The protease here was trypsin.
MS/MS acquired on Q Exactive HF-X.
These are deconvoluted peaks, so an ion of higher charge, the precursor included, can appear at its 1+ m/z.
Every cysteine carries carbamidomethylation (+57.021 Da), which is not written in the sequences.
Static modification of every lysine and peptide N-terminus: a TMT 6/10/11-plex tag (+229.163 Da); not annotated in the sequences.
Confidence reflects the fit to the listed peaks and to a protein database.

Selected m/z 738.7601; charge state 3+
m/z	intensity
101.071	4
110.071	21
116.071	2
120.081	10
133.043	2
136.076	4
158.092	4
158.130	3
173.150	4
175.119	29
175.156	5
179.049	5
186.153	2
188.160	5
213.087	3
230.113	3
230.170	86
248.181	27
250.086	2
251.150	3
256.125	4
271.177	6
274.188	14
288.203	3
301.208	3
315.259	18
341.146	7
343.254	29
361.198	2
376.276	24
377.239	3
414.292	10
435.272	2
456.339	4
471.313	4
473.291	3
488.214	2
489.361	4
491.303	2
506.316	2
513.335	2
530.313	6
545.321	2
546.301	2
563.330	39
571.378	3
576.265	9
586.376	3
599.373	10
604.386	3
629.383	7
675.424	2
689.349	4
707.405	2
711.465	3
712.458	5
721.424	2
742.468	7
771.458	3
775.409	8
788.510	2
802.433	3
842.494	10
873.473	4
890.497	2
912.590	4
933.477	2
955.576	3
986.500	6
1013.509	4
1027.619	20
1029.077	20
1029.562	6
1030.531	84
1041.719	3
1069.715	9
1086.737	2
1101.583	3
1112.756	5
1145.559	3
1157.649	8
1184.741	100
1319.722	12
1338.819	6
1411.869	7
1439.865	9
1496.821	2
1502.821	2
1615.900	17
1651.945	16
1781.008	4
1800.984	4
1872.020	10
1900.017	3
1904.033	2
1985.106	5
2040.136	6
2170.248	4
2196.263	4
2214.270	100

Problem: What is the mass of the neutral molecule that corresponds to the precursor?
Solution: That works out to 2213.258 Da: (m/z − 1.00728) × 3.

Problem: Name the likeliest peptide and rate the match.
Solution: IAGQLKDPGTPDQFLR
Confidence: secure

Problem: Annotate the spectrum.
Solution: prec 2214.270 | b7 1184.741 | whole tag 230.170 | y9 1030.531 | y4 563.330 | y1 175.119 | b1 343.254 | a1 315.259 | y12 1615.900 | b12 1651.945 | b2 414.292 | y15 1872.020 | b4 599.373 | F immonium 120.081 | b10 1439.865 | b6 1069.715 | y6 775.409 | internal PDQ 341.146 | a10 1411.869 | b9 1338.819 | y2-NH3 271.177 | b5 712.458 | y14 1800.984 | y1-NH3 158.092 | b3 471.313 | Q immonium 101.071 | y9-NH3 1013.509 | y2 288.203 | y10 1145.559 | internal DP 213.087 | a6 1041.719 | internal LKD 586.376 | a4 571.378 | internal KD 473.291 | b13^2+ 890.497 | y4-H2O 545.321 | y4-NH3 546.301 | y8 933.477 | y11 1502.821 | internal PDQF 488.214 | y3 435.272

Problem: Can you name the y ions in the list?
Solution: y1, y2, y3, y4, y6, y8, y9, y10, y11, y12, y14 and y15.

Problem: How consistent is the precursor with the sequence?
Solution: Calculation gives m/z 738.7597, hence an error of +0.5 ppm.